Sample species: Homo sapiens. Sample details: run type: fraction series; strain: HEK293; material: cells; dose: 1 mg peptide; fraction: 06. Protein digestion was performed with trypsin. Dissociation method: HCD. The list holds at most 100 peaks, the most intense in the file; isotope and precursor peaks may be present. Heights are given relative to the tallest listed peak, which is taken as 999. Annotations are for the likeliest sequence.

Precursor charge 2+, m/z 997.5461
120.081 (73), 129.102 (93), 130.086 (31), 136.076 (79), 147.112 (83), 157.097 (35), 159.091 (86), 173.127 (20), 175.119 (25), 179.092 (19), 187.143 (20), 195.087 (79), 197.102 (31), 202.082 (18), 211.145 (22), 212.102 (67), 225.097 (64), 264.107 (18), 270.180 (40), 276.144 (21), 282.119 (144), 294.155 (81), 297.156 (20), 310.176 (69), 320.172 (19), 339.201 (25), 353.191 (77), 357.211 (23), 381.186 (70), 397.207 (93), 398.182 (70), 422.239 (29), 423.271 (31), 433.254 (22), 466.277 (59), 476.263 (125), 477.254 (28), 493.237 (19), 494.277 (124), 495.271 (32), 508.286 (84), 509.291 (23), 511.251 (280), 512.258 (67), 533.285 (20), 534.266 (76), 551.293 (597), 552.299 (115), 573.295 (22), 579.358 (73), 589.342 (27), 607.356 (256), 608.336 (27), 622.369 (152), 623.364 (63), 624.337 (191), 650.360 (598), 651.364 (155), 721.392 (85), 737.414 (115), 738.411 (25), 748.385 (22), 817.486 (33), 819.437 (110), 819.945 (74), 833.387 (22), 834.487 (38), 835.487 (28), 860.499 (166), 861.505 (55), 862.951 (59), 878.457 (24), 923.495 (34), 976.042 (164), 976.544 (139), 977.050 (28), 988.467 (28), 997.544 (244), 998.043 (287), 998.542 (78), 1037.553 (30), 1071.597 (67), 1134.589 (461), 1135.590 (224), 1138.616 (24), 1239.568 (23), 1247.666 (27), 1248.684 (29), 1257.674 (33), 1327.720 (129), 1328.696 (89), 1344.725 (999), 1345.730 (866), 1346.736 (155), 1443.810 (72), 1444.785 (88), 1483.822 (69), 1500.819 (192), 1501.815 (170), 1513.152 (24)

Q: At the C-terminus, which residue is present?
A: That is lysine (K).

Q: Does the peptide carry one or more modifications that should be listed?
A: Yes, it bears carbamylation on the N-terminus.

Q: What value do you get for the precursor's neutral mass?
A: M = (m/z − 1.00728) × 2 = 1993.078 Da.

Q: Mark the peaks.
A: 147.112 = y1; 310.176 = y2; 397.207 = y3; 511.251 = y4; 624.337 = y5; 737.414 = y6; 923.495 = y7; 1037.553 = y8; 1134.589 = y9; 1247.666 = y10; 1344.725 = y11; 1443.810 = y12; 1500.819 = y13; 819.437 = y14++; 862.951 = y15++; 157.097 = b1; 270.180 = b2; 357.211 = b3; 494.277 = b4; 551.293 = b5; 650.360 = b6; 860.499 = b8; 1071.597 = b10; 1257.674 = b11; 1483.822 = b13; 130.086 = y1-NH3; 493.237 = y4-H2O; 1327.720 = y11-NH3; 339.201 = b3-H2O; 476.263 = b4-H2O; 533.285 = b5-H2O; 129.102 = a1; 466.277 = a4; 622.369 = a6; 997.544 = parent++; 195.087 = HG internal; 197.102 = SH-CO internal; 202.082 = NS internal; 211.145 = PL internal; 212.102 = PN internal; 225.097 = SH internal; 264.107 = SHG-H2O internal; 282.119 = SHG internal; 294.155 = HGV internal; 381.186 = SHGV internal; 398.182 = PNW internal; 422.239 = PLPN internal; 136.076 = immonium Y; 159.091 = immonium W; 512.258 = y4 isotope; 552.299 = b5 isotope; 651.364 = b6 isotope; 738.411 = y6 isotope; 819.945 = y14++ isotope; 861.505 = b8 isotope; 998.043 = parent++ isotope; 998.542 = parent++ 2nd isotope; 1135.590 = y9 isotope; 1345.730 = y11 isotope; 1346.736 = y11 2nd isotope; 1501.815 = y13 isotope

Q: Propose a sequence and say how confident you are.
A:
1. [Carbamyl]-LLSHGVPLPNWLINSYK (99%)

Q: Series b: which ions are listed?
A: b1, b2, b3, b4, b5, b6, b8, b10, b11 and b13.

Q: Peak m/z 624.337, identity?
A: Identity of m/z 624.337: y5 - the last 5 residues (INSYK), charge 1+.